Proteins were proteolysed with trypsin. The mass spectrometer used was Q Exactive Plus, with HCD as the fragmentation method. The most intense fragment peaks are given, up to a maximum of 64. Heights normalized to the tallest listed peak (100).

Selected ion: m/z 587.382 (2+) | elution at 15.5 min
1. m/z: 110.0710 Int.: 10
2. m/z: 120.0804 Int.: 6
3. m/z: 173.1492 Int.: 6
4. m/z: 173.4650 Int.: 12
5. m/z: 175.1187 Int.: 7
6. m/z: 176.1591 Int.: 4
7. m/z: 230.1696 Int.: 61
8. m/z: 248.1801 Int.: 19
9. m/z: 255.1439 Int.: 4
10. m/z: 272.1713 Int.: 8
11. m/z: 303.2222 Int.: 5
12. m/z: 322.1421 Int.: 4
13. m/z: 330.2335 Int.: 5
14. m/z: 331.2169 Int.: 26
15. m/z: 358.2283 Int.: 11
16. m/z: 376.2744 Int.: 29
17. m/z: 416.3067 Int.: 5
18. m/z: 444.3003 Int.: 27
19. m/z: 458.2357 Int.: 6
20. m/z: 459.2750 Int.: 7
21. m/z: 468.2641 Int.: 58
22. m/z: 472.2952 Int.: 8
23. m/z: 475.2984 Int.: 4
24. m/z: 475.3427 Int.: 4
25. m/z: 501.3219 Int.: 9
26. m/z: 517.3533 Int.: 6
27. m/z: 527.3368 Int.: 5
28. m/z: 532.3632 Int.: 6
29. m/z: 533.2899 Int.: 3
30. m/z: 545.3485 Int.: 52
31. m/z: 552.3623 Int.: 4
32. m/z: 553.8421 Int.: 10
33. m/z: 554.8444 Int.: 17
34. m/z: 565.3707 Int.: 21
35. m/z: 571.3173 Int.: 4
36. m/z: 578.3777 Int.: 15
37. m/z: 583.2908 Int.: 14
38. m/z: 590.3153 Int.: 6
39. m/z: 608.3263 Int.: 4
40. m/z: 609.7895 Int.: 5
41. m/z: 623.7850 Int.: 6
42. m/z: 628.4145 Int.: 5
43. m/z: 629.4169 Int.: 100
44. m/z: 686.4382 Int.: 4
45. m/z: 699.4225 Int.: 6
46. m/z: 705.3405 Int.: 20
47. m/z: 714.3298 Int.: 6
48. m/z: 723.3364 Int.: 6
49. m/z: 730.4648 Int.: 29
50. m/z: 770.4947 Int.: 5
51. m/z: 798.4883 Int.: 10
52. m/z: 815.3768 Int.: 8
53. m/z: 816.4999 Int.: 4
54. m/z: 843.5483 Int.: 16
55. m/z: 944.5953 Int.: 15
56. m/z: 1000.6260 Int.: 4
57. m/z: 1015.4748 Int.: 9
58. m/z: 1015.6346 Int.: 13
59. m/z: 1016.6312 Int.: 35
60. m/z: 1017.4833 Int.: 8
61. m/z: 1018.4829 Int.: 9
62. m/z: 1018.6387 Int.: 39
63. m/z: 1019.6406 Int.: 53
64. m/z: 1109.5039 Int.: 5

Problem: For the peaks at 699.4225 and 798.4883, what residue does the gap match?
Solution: With a residue mass of 99.0684, valine (V) matches the gap of 99.0658.

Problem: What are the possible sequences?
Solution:
* (tmt)-TLTPGVK(tmt) (confidence 99%)

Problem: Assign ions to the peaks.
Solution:
* 230.1696 = tag ion
* 303.2222 = a1
* 331.2169 = b1
* 376.2744 = y1
* 416.3067 = a2
* 444.3003 = b2
* 475.3427 = y2
* 517.3533 = a3
* 527.3368 = b3-H2O
* 532.3632 = y3
* 545.3485 = b3
* 578.3777 = precursor-H2O(2+)
* 629.4169 = y4
* 699.4225 = b5
* 730.4648 = y5
* 770.4947 = a6
* 798.4883 = b6
* 843.5483 = y6

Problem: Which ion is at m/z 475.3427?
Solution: The annotation at m/z 475.3427 is y2, which stands for the last 2 residues (VK), charge 1+.